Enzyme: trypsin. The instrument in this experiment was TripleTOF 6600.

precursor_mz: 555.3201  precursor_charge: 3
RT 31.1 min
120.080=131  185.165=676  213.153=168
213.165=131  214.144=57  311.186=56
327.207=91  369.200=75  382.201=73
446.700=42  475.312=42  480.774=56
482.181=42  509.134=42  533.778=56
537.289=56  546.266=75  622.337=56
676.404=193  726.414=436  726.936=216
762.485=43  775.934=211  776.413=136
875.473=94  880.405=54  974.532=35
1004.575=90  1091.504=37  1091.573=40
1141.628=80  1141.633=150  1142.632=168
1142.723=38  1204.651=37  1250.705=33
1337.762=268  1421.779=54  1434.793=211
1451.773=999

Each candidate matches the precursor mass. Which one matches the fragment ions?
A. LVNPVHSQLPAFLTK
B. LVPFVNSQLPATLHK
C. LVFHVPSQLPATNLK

A, that is, LVNPVHSQLPAFLTK. Looking at matched b and y ions, we get 9 for A, 3 for B and 3 for C.

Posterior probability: 0.99
Identified fragments: 676.40 y6, 1004.58 y9, 1141.63 y10, 1337.76 y12, 1451.77 y13, 726.41 y13^2, 775.93 y14^2, 327.21 b3, 875.47 b8, 1434.79 y13-NH3, 185.17 a2, 120.08 immonium F, 1142.63 y10 iso1